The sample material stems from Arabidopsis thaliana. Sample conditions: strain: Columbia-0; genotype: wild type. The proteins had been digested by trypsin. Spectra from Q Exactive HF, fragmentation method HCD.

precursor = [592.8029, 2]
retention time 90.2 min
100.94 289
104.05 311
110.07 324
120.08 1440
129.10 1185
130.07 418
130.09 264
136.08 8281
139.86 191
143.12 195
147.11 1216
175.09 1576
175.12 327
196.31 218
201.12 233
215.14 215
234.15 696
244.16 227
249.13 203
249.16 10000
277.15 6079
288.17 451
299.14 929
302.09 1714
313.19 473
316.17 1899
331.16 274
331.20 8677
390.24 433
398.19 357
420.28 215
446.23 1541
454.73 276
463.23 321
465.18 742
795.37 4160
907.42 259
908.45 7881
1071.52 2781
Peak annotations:
* 147.11 = y1
* 234.15 = y2
* 331.20 = y3
* 446.23 = y4
* 795.37 = y6
* 398.19 = y6++
* 908.45 = y7
* 454.73 = y7++
* 1071.52 = y8
* 277.15 = b2
* 390.24 = b3
* 129.10 = y1-H2O
* 130.09 = y1-NH3
* 313.19 = y3-H2O
* 249.16 = a2
* 288.17 = LW(ox)-CO internal
* 316.17 = LW(ox) internal
* 463.23 = LW(ox)F internal
* 465.18 = W(ox)FD internal
* 120.08 = imm(F)
* 136.08 = imm(Y)
Candidate: IYLW(ox)FDPSK
P(correct): 75%
Other possibilities: another sequence or form (25%)
Neutral mass: 1183.591 Da